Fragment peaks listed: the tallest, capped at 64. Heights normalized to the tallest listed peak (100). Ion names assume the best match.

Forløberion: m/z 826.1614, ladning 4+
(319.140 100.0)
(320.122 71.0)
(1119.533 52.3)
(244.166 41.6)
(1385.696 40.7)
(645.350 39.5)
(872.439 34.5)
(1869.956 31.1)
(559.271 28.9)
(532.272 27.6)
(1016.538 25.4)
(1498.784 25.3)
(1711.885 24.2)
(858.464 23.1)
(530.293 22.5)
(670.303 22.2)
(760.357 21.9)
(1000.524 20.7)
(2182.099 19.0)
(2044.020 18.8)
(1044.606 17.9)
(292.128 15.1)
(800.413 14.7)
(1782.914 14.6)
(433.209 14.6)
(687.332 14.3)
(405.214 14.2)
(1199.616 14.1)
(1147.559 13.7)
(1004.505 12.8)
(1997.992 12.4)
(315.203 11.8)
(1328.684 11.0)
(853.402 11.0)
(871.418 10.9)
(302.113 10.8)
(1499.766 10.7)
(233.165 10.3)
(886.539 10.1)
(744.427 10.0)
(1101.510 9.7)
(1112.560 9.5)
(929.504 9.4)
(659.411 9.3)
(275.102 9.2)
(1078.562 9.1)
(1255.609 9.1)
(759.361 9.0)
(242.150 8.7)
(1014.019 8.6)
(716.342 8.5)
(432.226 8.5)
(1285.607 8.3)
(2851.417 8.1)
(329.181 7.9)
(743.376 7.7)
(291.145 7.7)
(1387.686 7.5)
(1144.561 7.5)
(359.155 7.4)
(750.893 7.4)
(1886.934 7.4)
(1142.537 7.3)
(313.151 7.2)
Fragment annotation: 244.166 is y2, 291.145 is a3, 302.113 is b3-NH3, 313.151 is internal PSQ, 315.203 is y3, 319.140 is b3, 359.155 is internal KDD, 432.226 is b4, 530.293 is y5, 716.342 is b13^2, 743.376 is b7-H2O, 759.361 is y7, 872.439 is y8, 1000.524 is y9, 1004.505 is b9, 1101.510 is b10-H2O, 1119.533 is b10, 1142.537 is b22-NH3^2, 1199.616 is y11, 1285.607 is b12-H2O, 1328.684 is y12, 1385.696 is y13, 1498.784 is y14, 1711.885 is y16, 1782.914 is y17, 1869.956 is y18, 1997.992 is y19, 2182.099 is y21, 2851.417 is y27-H2O
Candidate: NGFIQ(deam)SLKDDPSQSANVLGEAQKLNDSQAPK as its M+1 isotope
Estimated confidence: tentative
Other candidates: N(deam)GFIQSLKDDPSQSAN(deam)VLGEAQKLNDSQAPK (doubtful); N(deam)GFIQSLKDDPSQ(deam)SANVLGEAQKLNDSQAPK (doubtful)
Organism: Staphylococcus aureus | Neutral mass: 3300.616 Da (M+1 peak)

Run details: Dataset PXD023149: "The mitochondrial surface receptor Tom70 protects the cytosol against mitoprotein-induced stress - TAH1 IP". Taxonomy: Saccharomyces cerevisiae. Sample details: material: cell lysate; extract: GFP-Trap immunoprecipitate. Digestion protease: trypsin. Instrument used: Q Exactive HF. Where isotope peaks gave a fragment's charge, it was converted to its singly charged m/z.